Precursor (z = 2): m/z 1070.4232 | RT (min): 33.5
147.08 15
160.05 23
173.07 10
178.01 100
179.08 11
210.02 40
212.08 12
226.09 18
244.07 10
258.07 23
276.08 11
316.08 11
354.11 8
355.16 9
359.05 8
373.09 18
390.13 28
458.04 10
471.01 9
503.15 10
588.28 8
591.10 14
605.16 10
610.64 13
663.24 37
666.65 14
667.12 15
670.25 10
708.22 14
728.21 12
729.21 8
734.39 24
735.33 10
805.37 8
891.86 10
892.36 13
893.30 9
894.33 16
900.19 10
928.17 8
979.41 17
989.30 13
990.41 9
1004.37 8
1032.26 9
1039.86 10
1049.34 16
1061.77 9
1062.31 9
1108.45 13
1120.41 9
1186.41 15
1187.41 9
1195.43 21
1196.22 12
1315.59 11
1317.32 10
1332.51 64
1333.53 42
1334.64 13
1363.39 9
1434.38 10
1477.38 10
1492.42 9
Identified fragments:
m/z 1332.51: y12
m/z 1333.53: y12 iso1
m/z 663.24: y5
m/z 390.13: y3
m/z 734.39: y6
m/z 258.07: y2-H2O
m/z 1195.43: y11
m/z 226.09: b2-H2O
m/z 373.09: y3-NH3
m/z 979.41: y9
m/z 147.08: y1
m/z 666.65: y12++
m/z 892.36: y8
m/z 1108.45: y10
m/z 276.08: y2
m/z 244.07: b2
m/z 1477.38: b13
m/z 1317.32: b11-H2O
m/z 735.33: y6 iso1
m/z 503.15: y4
m/z 1032.26: b8
m/z 1492.42: y13
m/z 893.30: y8 iso1
m/z 1004.37: a8
m/z 359.05: b3
m/z 805.37: y7
m/z 928.17: b7-NH3
Proposed peptide: [+43.0058]-SLDEC[+57.0215]C[+57.0215]HSESSAAC[+57.0215]LNEK (85%); alternatively something else (15%)
Mods: carbamylation on the N-terminus, carbamidomethylation on C5, carbamidomethylation on C6 and carbamidomethylation on C14
Chemical formula: C81H130N26O36S3
Mass error: +0.7 ppm
Intensity explained: 47%
Cleavages seen: 15 of 17
Neutral mass: 2138.832 Da
Order not fixed by the main ion series: S1-L2, E4-C5

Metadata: Cleavage enzyme: trypsin. Fragmentation mode: HCD. MS2 resolution: low (0.5 m/z tolerance).